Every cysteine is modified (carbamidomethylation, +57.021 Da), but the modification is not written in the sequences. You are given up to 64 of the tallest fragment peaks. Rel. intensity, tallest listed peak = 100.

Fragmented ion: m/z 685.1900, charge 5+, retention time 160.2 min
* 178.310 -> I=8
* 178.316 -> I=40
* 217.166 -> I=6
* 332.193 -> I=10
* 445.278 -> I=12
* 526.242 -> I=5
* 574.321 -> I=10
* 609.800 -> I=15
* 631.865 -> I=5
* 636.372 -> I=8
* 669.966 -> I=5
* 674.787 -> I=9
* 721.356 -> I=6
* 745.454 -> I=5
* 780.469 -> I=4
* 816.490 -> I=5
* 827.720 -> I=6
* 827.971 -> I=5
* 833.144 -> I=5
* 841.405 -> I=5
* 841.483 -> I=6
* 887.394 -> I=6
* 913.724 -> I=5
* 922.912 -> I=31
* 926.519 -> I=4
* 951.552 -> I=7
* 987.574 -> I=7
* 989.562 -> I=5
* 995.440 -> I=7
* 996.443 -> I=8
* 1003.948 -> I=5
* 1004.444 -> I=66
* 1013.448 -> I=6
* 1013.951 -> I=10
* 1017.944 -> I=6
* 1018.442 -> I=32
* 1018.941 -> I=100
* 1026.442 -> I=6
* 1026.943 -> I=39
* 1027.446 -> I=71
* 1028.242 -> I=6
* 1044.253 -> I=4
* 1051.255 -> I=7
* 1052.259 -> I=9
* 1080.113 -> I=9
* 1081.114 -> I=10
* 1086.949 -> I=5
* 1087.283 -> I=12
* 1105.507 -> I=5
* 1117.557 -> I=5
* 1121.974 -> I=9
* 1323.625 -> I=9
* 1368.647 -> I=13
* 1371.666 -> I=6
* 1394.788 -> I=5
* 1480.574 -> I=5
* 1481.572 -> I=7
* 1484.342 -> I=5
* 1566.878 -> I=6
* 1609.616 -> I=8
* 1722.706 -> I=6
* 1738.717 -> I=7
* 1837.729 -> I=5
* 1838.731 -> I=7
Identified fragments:
z8 926.519
z20++ 1081.114
z28+++ 1044.253
z29+++ +K 1086.949
c5 636.372
c10++ 631.865
c13++ +IIA 780.469
c17++ 987.574
c19++ +NA 1080.113
c22+++ +QPI 833.144
c26+++ 989.562
c28+++ +NA 1051.255
z29+++ 13C 1087.283
Potential peptides:
1. FKTIEDLRNKIIAATIENAQPILQIDNARL	90%
PTMs: none; Calculated mass: 3420.9093 Da; Explained intensity: 11%; Cleavages seen: 10 of 29; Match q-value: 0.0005; Precursor neutral mass: 3420.914 Da

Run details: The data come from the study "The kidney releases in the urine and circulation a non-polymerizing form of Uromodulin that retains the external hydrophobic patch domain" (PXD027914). The sample analysed here came from Homo sapiens. Recorded for this sample: method: Orbitrap Fusion Lumos, chymotrypsin digest, EThcD. The digesting enzyme was chymotrypsin. Peptides were fragmented with EThcD.